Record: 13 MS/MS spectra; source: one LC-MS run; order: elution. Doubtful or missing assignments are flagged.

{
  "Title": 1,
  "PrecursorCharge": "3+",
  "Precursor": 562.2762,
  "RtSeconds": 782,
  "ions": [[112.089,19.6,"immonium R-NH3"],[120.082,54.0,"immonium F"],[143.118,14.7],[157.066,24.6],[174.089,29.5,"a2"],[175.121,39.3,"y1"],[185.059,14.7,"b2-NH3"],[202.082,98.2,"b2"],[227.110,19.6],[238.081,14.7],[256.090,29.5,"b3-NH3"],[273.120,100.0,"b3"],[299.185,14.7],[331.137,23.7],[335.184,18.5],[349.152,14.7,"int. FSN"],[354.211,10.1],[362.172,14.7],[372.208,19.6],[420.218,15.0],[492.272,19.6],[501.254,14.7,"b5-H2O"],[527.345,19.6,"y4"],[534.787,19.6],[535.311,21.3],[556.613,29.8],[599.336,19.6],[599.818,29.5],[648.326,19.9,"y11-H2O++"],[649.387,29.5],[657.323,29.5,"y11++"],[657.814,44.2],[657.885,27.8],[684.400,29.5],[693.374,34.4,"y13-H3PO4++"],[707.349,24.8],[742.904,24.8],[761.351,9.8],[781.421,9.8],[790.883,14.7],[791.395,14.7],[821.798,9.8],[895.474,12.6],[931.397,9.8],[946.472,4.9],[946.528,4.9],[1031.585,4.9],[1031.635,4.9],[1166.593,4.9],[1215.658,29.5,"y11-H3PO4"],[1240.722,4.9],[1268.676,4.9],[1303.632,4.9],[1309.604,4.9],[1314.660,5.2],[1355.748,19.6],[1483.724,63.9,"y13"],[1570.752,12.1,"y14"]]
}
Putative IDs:
#1 NSAVFSNALSS(+79.97)PVRR	65%
#2 NSAVFSNALS(+79.97)SPVRR	15%
#3 NSAVFS(+79.97)NALSSPVRR	10%
Positional isomers that this scan does not fully resolve.

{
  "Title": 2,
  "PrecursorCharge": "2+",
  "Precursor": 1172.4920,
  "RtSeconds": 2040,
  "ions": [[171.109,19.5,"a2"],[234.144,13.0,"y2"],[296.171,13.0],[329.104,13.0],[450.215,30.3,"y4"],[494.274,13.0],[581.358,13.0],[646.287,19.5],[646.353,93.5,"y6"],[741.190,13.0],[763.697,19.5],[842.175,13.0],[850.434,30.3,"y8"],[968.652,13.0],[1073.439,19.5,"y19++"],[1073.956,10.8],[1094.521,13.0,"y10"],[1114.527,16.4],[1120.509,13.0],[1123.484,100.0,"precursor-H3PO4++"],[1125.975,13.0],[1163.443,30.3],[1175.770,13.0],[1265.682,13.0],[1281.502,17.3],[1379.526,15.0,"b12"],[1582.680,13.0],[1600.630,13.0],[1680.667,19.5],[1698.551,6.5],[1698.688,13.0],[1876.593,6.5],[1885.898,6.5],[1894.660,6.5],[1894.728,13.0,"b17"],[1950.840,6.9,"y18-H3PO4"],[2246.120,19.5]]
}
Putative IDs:
#1 TPPVESVES(+79.97)EDEDGFPVSESK	55%
#2 TPPVES(+79.97)VESEDEDGFPVSESK	30%
#3 T(+79.97)PPVESVESEDEDGFPVSESK	5%
Positional isomers that this scan does not fully resolve.

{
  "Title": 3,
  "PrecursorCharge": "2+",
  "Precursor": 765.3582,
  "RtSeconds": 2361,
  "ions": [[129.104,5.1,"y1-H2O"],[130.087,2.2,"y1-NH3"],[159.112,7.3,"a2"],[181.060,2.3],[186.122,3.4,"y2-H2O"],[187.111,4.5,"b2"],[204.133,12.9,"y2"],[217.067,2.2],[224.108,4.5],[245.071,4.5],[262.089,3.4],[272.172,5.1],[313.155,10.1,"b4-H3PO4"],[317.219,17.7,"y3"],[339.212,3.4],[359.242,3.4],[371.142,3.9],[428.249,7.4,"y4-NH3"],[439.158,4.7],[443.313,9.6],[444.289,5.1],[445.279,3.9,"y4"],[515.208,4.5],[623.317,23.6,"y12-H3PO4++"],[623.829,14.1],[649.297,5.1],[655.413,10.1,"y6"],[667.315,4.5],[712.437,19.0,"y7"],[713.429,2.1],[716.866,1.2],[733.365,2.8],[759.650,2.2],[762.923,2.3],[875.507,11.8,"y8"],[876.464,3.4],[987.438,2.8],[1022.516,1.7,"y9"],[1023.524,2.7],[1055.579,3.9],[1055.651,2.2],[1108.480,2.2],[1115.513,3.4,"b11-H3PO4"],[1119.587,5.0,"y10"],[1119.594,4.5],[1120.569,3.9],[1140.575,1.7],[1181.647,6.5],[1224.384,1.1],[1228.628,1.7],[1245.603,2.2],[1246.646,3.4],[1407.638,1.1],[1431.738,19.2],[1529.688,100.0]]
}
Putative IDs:
#1 SVGS(+79.97)PM(+15.99)YGPLQIGK	99%

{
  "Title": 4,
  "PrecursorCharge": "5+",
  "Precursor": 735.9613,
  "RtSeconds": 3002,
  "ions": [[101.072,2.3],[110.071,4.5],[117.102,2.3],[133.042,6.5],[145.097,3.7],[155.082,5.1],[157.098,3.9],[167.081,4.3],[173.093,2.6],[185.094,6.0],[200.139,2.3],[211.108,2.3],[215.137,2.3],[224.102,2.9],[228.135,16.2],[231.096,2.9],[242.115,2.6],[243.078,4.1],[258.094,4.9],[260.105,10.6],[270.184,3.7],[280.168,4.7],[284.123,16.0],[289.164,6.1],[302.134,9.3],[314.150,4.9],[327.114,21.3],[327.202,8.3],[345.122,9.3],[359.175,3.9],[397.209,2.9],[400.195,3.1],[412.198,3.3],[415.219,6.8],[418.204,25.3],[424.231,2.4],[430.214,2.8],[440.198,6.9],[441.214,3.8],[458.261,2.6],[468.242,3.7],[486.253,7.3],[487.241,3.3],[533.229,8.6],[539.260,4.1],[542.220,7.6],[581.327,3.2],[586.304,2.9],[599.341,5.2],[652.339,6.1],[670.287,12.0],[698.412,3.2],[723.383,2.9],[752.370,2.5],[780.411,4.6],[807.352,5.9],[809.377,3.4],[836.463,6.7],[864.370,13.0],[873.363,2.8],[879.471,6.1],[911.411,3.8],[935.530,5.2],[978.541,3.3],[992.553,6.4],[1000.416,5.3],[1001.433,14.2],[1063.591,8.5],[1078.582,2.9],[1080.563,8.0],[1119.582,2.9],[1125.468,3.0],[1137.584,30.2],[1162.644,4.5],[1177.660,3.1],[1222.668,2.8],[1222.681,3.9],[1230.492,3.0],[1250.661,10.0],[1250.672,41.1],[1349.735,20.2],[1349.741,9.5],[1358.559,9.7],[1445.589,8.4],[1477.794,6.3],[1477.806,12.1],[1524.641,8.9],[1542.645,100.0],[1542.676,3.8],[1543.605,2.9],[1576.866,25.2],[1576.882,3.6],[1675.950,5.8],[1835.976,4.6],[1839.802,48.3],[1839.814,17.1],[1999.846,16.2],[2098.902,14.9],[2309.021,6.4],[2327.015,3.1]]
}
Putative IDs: no confident match
Seems to contain ions of: ATEIAIVTHGSGIVQVVC(+57.02)PSIPSGAGGDHGHHDEGGR (5+, m/z 735.76): b2 at 173.093, y3 at 289.164, b3 at 302.134, b4 at 415.219, y4 at 418.204, b5 at 486.253, y5 at 533.229, b6 at 599.341, y6 at 670.287, b7 at 698.412, y7 at 807.352, y8 at 864.370, y9 at 1001.433, b11 at 1080.563, b12 at 1137.584, y12 at 1230.492, b13 at 1250.672, b14 at 1349.741, y14 at 1358.559, y15 at 1445.589, b15 at 1477.806, y16 at 1542.645, b16 at 1576.866, b18 at 1835.976, y19 at 1839.814, y20 at 1999.846, y21 at 2098.902

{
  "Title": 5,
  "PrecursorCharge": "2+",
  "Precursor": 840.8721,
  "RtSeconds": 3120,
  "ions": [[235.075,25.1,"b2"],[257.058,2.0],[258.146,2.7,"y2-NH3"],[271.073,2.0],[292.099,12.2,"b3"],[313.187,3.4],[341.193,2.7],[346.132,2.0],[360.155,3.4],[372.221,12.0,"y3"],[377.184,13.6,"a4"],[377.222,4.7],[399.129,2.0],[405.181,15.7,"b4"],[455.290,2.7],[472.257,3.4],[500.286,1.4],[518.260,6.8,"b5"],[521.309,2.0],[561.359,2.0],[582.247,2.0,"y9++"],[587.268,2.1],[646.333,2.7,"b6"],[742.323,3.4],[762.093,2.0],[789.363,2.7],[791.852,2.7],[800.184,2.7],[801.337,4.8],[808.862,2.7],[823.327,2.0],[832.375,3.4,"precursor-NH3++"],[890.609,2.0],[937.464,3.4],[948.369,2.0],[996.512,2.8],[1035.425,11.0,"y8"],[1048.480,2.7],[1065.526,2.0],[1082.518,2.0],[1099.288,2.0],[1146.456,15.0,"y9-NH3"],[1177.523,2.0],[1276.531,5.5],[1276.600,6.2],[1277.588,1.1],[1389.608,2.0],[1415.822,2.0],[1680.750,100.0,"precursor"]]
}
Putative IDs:
#1 M(+15.99)SGLLQSFTM(+15.99)T(+79.97)PQK	60%
#2 M(+15.99)SGLLQSFT(+79.97)M(+15.99)TPQK	20%
#3 M(+15.99)SGLLQS(+79.97)FTM(+15.99)TPQK	5%
Positional isomers that this scan does not fully resolve.

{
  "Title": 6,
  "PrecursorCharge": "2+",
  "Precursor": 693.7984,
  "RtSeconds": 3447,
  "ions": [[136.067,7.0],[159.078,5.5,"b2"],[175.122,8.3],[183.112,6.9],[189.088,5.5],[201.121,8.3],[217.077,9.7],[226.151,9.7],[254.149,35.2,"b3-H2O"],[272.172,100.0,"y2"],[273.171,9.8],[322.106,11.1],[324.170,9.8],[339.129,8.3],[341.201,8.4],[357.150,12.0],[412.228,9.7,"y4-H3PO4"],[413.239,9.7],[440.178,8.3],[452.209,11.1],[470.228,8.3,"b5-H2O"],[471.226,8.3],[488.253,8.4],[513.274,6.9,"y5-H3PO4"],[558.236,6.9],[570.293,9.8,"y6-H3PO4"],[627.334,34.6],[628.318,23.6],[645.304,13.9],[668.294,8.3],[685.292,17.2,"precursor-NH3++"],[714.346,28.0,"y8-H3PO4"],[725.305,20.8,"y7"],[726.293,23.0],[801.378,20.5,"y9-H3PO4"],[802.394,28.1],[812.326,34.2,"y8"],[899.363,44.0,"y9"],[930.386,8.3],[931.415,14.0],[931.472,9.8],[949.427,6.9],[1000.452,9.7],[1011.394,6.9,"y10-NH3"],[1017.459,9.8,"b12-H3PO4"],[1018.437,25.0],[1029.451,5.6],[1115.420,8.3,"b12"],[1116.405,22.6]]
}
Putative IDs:
#1 GTLSESSGGTAS(+79.97)PR	98%

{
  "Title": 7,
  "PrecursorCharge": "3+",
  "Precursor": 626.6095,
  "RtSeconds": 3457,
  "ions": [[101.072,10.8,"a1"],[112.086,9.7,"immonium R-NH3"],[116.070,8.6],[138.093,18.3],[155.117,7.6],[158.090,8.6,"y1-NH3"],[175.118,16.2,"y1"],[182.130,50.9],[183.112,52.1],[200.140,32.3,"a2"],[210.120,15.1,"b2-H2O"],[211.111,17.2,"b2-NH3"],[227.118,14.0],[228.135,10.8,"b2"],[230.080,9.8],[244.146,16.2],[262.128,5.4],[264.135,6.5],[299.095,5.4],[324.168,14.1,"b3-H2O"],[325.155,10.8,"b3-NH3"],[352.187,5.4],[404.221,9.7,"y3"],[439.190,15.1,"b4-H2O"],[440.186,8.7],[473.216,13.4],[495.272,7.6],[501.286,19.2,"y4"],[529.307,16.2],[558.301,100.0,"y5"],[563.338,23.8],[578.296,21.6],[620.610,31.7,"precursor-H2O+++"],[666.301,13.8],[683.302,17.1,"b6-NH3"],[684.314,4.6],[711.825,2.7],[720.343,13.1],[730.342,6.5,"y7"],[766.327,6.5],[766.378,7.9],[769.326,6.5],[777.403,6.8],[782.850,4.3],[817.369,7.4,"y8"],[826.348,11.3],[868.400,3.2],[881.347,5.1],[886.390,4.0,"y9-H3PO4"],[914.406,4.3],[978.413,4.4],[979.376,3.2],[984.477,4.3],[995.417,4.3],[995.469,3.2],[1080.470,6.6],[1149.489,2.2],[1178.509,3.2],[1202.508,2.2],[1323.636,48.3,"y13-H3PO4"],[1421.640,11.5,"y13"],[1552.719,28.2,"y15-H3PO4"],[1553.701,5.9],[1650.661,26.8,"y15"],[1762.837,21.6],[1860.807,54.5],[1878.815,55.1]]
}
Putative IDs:
#1 QVNDSRPPS(+79.97)SGDGPTQR	80%
#2 QVNDSRPPSS(+79.97)GDGPTQR	15%
Positional isomers that this scan does not fully resolve.

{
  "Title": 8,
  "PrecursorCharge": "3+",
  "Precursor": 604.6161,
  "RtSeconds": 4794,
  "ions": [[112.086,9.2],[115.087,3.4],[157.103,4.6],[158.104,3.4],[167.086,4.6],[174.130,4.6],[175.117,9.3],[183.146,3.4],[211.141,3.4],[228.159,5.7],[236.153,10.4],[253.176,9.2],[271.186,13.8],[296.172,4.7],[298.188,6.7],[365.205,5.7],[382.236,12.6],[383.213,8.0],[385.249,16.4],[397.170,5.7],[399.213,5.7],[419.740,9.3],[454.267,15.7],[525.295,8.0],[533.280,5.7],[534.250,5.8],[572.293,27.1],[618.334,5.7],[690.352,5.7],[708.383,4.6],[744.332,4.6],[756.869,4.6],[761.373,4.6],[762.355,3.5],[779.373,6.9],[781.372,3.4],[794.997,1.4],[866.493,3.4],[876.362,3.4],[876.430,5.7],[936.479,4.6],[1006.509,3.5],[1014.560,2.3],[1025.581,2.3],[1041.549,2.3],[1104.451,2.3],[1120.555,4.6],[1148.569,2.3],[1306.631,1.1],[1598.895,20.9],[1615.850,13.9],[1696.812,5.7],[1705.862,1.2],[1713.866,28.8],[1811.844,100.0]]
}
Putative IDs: unassigned

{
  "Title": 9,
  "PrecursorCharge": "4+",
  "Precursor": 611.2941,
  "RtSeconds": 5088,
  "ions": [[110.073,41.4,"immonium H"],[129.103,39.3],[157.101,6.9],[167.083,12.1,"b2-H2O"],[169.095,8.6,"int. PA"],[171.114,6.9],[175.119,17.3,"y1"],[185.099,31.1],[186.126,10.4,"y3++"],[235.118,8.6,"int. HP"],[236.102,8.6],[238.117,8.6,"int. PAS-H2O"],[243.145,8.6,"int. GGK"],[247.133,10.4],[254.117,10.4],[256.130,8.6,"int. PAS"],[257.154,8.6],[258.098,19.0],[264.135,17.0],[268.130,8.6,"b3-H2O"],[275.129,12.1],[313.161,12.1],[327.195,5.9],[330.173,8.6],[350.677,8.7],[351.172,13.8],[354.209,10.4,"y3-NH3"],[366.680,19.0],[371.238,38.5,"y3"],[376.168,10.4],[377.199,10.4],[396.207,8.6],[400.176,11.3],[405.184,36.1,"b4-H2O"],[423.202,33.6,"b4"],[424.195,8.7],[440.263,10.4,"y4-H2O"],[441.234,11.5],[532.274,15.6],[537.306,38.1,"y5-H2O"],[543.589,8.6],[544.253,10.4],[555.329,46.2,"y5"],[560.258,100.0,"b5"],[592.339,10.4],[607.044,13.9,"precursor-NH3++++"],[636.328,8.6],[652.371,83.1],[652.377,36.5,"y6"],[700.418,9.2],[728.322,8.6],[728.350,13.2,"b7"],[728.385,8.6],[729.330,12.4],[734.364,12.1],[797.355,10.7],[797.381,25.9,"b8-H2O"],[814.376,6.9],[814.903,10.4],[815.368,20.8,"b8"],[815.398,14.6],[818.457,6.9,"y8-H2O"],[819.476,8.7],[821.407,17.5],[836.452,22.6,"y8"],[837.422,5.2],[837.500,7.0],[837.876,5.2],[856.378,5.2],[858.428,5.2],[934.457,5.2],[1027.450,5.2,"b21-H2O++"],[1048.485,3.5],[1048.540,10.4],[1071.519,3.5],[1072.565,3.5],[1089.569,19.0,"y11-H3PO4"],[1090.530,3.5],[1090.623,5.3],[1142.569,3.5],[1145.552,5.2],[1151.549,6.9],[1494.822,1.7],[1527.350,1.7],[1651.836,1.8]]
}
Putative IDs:
#1 (+42.01)-AATHHPASPTGGKPSS(+79.97)PSPPSPVR	50%
#2 (+42.01)-AATHHPASPTGGKPS(+79.97)SPSPPSPVR	25%
#3 (+42.01)-AATHHPASPTGGKPSSPS(+79.97)PPSPVR	5%
#4 (+42.01)-AATHHPAS(+79.97)PTGGKPSSPSPPSPVR	5%
Positional isomers that this scan does not fully resolve.

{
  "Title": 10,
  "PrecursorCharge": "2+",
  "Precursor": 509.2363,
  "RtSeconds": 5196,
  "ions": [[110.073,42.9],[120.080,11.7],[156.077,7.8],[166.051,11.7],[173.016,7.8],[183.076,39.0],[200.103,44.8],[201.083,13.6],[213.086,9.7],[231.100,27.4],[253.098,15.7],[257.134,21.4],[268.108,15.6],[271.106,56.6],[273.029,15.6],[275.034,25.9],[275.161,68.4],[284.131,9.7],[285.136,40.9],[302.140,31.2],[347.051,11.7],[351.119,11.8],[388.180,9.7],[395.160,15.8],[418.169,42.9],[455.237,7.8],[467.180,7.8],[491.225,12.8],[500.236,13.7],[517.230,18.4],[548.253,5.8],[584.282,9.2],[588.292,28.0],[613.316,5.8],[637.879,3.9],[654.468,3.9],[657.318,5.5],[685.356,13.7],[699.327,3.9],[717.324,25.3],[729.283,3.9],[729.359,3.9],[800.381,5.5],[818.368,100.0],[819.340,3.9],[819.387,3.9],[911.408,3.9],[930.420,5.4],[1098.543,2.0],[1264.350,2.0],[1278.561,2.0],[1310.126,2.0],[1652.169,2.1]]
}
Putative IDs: no reliable match

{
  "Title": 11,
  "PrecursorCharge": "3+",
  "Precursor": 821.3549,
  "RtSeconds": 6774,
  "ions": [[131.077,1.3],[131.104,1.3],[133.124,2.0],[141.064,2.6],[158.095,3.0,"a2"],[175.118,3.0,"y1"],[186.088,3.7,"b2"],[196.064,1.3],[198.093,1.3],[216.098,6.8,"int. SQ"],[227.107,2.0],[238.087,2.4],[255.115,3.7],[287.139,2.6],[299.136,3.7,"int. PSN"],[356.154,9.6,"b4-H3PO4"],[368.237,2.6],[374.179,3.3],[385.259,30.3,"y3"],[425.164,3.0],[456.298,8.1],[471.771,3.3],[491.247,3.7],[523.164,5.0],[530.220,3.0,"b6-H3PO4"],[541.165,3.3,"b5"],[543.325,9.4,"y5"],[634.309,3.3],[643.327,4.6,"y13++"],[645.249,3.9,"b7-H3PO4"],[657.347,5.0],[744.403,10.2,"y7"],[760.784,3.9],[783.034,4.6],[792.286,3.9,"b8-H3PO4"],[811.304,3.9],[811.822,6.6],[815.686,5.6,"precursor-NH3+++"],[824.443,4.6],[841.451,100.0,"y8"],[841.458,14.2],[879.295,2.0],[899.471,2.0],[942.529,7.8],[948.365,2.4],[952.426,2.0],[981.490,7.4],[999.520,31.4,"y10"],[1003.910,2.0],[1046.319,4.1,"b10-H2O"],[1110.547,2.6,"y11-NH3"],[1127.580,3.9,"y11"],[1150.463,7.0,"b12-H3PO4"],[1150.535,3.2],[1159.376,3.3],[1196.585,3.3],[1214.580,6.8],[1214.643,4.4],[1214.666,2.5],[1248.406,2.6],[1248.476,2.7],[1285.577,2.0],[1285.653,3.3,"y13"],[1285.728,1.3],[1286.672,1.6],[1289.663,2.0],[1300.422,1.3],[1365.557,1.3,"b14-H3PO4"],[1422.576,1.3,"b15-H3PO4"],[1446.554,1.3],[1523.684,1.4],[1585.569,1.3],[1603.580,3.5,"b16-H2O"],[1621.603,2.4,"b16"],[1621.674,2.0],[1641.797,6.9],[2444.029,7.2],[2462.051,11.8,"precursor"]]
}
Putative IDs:
#1 NAS(+79.97)TSSDM(+15.99)SSLASQGTPSNSAPLR	70%
#2 NAST(+79.97)SSDM(+15.99)SSLASQGTPSNSAPLR	15%
#3 NASTS(+79.97)SDM(+15.99)SSLASQGTPSNSAPLR	10%
Positional isomers that this scan does not fully resolve.

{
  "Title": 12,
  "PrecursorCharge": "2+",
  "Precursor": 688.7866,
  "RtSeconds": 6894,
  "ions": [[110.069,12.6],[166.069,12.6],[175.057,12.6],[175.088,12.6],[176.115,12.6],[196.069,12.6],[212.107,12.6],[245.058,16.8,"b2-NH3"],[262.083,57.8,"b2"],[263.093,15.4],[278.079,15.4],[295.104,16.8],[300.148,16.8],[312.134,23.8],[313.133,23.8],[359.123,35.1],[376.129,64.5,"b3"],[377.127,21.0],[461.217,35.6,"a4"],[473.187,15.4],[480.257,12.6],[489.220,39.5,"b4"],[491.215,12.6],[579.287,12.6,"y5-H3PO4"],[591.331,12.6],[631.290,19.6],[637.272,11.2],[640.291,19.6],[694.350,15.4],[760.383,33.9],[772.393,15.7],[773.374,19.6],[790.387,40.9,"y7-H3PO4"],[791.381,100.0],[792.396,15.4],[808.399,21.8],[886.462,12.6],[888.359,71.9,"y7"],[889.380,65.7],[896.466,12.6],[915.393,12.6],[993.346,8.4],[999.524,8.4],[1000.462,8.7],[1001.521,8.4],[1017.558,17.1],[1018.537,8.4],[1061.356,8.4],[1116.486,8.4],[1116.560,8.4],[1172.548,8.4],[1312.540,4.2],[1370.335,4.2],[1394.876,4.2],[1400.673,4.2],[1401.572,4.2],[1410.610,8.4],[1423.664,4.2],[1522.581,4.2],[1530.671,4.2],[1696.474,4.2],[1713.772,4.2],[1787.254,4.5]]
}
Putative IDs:
#1 NM(+15.99)NLPNTSS(+79.97)FR	40%
#2 NM(+15.99)NLPNTS(+79.97)SFR	30%
#3 NM(+15.99)NLPNT(+79.97)SSFR	15%
Positional isomers that this scan does not fully resolve.

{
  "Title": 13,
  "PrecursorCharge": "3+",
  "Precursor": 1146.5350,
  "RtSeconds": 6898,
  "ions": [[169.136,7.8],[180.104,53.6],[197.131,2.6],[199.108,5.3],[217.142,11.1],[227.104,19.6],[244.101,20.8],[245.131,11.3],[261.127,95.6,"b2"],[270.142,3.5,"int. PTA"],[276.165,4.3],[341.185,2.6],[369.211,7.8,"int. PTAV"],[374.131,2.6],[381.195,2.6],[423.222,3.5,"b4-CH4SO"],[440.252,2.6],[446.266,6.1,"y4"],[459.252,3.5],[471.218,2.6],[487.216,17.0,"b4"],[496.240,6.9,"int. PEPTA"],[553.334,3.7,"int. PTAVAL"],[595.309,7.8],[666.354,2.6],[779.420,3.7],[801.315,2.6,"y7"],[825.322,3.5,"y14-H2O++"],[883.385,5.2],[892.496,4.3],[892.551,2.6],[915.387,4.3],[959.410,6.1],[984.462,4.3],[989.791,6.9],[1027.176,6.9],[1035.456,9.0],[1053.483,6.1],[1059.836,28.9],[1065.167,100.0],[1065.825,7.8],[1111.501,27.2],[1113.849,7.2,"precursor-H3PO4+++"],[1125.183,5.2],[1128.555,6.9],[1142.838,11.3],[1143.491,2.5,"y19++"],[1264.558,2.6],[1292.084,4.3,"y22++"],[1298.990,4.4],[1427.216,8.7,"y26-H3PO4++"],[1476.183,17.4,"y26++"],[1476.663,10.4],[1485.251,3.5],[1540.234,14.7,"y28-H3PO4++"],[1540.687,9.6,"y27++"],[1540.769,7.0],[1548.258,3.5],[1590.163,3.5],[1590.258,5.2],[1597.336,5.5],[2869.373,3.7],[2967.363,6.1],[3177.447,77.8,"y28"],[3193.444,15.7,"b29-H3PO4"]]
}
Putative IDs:
#1 LM(+15.99)PEPTAVALLYAQQQQQLMHDNMGS(+79.97)GIEK	60%

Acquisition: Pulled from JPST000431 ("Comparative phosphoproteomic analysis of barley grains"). The study asks how abscisic acid signalling through protein phosphorylation changes during after-ripening, when barley seed dormancy is lost. Phosphoproteomes of embryos from barley grains were compared. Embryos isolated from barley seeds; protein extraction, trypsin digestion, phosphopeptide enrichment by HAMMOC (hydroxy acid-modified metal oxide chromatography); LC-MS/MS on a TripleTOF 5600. The sample: organism: Hordeum vulgare; material: seed embryo; extract: phosphopeptide enrichment (HAMMOC). Enzyme used for proteolysis: trypsin. Instrument for these spectra: TripleTOF 5600.